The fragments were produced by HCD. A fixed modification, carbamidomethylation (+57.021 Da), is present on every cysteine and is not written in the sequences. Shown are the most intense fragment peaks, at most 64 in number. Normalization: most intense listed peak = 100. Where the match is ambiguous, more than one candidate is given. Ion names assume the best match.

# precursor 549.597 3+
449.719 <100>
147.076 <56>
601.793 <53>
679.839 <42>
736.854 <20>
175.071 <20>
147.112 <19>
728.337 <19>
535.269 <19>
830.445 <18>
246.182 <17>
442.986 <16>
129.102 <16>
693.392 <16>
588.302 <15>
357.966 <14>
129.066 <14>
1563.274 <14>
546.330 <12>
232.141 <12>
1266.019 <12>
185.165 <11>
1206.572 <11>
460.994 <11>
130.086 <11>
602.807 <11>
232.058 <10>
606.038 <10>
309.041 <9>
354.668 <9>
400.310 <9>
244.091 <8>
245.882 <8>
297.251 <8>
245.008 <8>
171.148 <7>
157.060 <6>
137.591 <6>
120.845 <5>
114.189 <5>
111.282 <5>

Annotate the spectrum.
147.112 y1, 246.182 y2, 546.330 y5, 693.392 y6, 830.445 y7, 601.793 y10²⁺, 679.839 y12²⁺, 736.854 y13²⁺, 175.071 b2, 129.102 y1-H2O, 130.086 y1-NH3, 535.269 y9-H2O²⁺, 728.337 y13-NH3²⁺, 157.060 b2-H2O, 147.076 a2, 244.091 int DQ

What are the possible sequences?
SSNGVDQEHFSNVVK, probability 99%

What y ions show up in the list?
y1, y2, y5, y6, y7, y10, y12 and y13.

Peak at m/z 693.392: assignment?
At m/z 693.392 the ion is y6, which denotes the last 6 residues (FSNVVK), charge 1+.

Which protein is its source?
Tropomodulin-3 (TMOD3, Q9NYL9), residues 155 to 169.